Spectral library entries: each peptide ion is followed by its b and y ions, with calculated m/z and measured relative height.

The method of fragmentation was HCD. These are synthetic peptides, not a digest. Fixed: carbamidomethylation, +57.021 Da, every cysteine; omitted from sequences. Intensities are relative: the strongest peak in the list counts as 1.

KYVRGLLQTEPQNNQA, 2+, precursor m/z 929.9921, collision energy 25
332.1565	0.06 y3
446.1994	0.06 y4
671.3107	1.00 y6
717.4406	0.11 b6
764.4175	0.11 b13^2
800.3533	0.06 y7
821.4390	0.28 b14^2
830.5247	0.17 b7
885.4683	0.67 b15^2
901.4010	0.06 y8
958.5833	0.22 b8
1059.6310	0.11 b9
1188.6736	0.83 b10

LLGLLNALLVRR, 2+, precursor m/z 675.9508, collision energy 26
175.1190	1.00 y1
227.1754	0.25 b2
284.1969	0.40 b3
331.2201	0.08 y2
397.2809	0.31 b4
421.2720	0.09 y7^2
477.8140	0.08 y8^2
510.3650	0.13 b5
534.3560	0.07 y9^2
543.3726	0.09 y4
562.8668	0.40 y10^2
656.4566	0.13 y5
695.4450	0.11 b7
841.5366	0.18 y7
1176.7827	0.51 b11

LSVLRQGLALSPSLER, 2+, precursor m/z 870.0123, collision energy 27
175.1190	1.00 y1
201.1234	0.09 b2
300.1918	0.10 b3
304.1616	0.07 y2
417.2456	0.04 y3
569.3770	0.33 b5
569.8508	0.04 b11^2
601.3304	0.30 y5
663.8781	0.06 y12^2
688.3624	0.32 y6
697.4355	0.11 b6
720.4201	0.09 y13^2
769.9543	0.04 y14^2
801.4465	0.17 y7
867.5411	0.13 b8
872.4836	0.31 y8
938.5782	0.11 b9
985.5677	0.06 y9
1042.5891	0.28 y10
1051.6622	0.23 b10
1138.6942	0.32 b11
1170.6477	0.34 y11
1322.7791	0.06 b13
1435.8632	0.06 b14
1564.9058	0.42 b15

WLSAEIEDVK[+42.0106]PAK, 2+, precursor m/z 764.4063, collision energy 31
147.1128	0.07 y1
218.1499	0.04 y2
300.1707	0.31 b2
315.2027	0.62 y3
387.2027	0.11 b3
458.2398	0.03 b4
485.3082	0.32 y4
584.3766	0.18 y5
587.2824	0.05 b5
699.4036	0.17 y6
828.4462	0.33 y7
941.5302	0.36 y8
1070.5729	0.25 y9
1141.6100	0.24 y10
1228.6420	1.00 y11
1341.7261	0.12 y12

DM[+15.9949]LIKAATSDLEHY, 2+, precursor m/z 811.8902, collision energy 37
182.0812	0.03 y1
263.0696	1.00 b2
319.1401	0.65 y2
376.1537	0.52 b3
448.1827	0.08 y3
489.2378	0.06 b4
561.2667	0.07 y4
567.7749	0.05 y10^2
676.2937	0.03 y5
688.3698	0.04 b6
759.4069	0.02 b7
763.3257	0.04 y6
864.3734	0.06 y7
935.4105	0.09 y8
1006.4476	0.15 y9
1062.5135	0.04 b10
1134.5426	0.12 y10
1247.6266	0.03 y11

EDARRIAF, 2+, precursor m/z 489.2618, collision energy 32
166.0863	0.16 y1
237.1234	0.06 y2
245.0768	0.01 b2
314.6617	0.05 b5^2
367.2270	1.00 y6^2
371.2037	0.02 b6^2
406.7223	0.08 b7^2
424.7405	0.08 y7^2
506.3085	0.03 y4

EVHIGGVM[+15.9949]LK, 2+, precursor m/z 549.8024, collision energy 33
147.1128	0.23 y1
229.1183	0.02 b2
260.1969	0.13 y2
297.1557	0.03 b6^2
366.1772	0.93 b3
407.2323	0.12 y3
420.2076	0.02 b8^2
435.7469	0.89 y8^2
479.2613	0.13 b4
485.2811	0.07 y9^2
506.3007	0.02 y4
536.2827	0.03 b5
563.3221	0.09 y5
593.3042	0.04 b6
620.3436	1.00 y6
692.3726	0.13 b7
733.4277	0.59 y7
839.4080	0.07 b8
870.4866	0.17 y8
952.4921	0.02 b9